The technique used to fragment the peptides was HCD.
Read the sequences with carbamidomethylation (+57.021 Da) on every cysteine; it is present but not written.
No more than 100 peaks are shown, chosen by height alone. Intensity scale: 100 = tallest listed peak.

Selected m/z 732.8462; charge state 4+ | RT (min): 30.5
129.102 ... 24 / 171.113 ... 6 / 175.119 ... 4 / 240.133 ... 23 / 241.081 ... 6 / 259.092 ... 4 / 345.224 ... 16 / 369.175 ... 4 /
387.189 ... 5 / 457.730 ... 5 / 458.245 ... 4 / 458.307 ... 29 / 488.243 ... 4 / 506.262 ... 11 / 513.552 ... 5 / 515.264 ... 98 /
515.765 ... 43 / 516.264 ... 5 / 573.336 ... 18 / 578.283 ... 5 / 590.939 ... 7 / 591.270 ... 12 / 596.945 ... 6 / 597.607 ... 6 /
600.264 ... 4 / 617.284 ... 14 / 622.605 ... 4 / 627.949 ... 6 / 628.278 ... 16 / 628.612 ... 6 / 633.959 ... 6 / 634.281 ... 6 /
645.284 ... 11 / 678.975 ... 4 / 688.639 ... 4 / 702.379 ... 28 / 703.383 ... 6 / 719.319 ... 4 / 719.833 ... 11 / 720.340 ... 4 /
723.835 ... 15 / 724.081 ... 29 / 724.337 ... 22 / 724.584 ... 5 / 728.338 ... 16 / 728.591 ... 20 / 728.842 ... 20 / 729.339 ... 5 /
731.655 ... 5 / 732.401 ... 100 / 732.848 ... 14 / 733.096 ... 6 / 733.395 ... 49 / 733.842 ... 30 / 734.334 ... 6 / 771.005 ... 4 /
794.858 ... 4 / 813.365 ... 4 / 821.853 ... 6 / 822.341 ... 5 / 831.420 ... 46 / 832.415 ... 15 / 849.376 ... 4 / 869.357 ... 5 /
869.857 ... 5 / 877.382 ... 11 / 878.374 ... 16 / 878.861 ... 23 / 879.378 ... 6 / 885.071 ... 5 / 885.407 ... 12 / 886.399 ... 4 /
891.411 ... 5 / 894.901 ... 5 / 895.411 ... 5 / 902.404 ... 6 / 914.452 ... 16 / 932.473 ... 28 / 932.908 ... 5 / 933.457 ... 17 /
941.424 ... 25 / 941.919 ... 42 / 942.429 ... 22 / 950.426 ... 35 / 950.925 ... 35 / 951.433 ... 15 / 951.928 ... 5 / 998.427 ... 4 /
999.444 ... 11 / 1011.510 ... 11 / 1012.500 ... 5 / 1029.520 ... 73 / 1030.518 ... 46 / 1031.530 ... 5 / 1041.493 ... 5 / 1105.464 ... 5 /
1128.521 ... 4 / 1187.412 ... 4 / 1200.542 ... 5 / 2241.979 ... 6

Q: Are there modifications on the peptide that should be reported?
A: No, there is none to report.

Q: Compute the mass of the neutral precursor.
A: (m/z − 1.00728) × 4 = 2927.356 Da.

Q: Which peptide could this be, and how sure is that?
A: EKEEEEKPEAKEEEGQPTEEDLGLR (confidence 99%)

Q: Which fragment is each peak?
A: 175.12 (y1 +R) | 345.22 (y3 +GL) | 458.31 (y4 +L) | 573.34 (y5 +D) | 702.38 (y6 +E) | 831.42 (y7 +E) | 932.47 (y8 +T) | 1029.52 (y9 +P) | 515.26 (y9++) | 387.19 (b3 +EKE) | 645.28 (b5 +EE) | 902.40 (b7 +EK) | 999.44 (b8 +P) | 1128.52 (b9 +E) | 600.26 (b10++ +A) | 728.84 (b12++ +KE) | 886.40 (b15++ +EEG) | 591.27 (b15+++) | 950.43 (b16++ +Q) | 633.96 (b16+++) | 914.45 (y8-H2O) | 457.73 (y8-H2O++) | 1011.51 (y9-H2O) | 1012.50 (y9-NH3) | 506.26 (y9-H2O++) | 240.13 (b2-H2O) | 369.18 (b3-H2O) | 719.83 (b12-H2O++) | 849.38 (b14-NH3++) | 877.38 (b15-H2O++) | 941.42 (b16-H2O++) | 941.92 (b16-NH3++) | 1105.46 (b19-NH3++) | 728.34 (p-H2O++++) | 728.59 (p-NH3++++) | 732.85 (p++++) | 171.11 (internal LG) | 241.08 (internal EE-H2O) | 259.09 (internal EE) | 515.77 (y9++ M+1) | 516.26 (y9++ M+2) | 703.38 (y6 M+1) | 720.34 (b12-H2O++ M+1) | 729.34 (b12++ M+1) | 733.10 (p++++ M+1) | 950.93 (b16++ M+1) | 951.43 (b16++ M+2) | 951.93 (b16++ M+3) | 1030.52 (y9 M+1) | 1031.53 (y9 M+2)

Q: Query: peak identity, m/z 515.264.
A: m/z 515.264 = y9++; the last 9 residues (PTEEDLGLR), charge 2+.